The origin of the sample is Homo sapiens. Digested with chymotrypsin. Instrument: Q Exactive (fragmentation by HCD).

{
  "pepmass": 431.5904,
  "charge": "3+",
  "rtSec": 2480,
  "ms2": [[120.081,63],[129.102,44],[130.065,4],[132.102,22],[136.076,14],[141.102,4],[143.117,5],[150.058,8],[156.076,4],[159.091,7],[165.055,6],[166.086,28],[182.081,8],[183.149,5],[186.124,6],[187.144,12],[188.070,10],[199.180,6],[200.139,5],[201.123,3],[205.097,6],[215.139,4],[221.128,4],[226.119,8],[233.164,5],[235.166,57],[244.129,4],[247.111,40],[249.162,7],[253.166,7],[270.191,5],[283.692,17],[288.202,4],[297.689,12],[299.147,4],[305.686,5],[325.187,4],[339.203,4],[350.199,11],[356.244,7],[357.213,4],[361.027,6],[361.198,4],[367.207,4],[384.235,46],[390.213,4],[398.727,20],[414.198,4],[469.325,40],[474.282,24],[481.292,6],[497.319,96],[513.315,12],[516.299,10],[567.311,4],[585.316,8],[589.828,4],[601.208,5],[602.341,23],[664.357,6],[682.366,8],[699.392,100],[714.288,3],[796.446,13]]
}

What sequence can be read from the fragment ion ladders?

For the precursor at m/z 431.5904 in charge state 3+, the neutral mass is 1291.749 Da.

Stepping through the y ions from the C-terminus, beginning from water plus a proton (19.018):
y1 205.097: +186.079 = W
y2 361.198: +156.101 = R
y3 474.282: +113.084 = L/I
y4 602.341: +128.059 = Q
y5 699.392: +97.051 = P
y6 796.446: +97.054 = P
Step from the final y ion to the whole peptide (MH+): 496.31 = unidentified residues

We read the b series from the N-terminus, starting from a proton (1.007):
b2 270.191: +269.184 = perhaps L/I + R (order unknown)
b3 384.235: +114.044 = N
b4 497.319: +113.084 = L/I

These singly charged ions give only part of the sequence: [gap 269.184]NLPPQLRW. Mass does not tell L from I, so L stands for either.

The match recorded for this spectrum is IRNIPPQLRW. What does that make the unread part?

Gap 269.184 -> IR (269.185)
Calculated mass 1291.751 Da; observed 1291.749 Da.

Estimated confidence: 99%
Matched peaks:
ion	m/z
y5	699.392
b4	497.319
b3	384.235
a4	469.325
y3	474.282
y4	602.341
y6^2	398.727
y6	796.446
b5^2	297.689
y5^2	350.199
y4-NH3	585.316
internal PQ	226.119
y5-NH3	682.366
imm W	159.091
b2-NH3	253.166
b4^2	249.162
a3	356.244
y1	205.097
b2	270.191
y2	361.198
internal NIP	325.187
y6-NH3^2	390.213
internal PQL	339.203
b3-NH3	367.207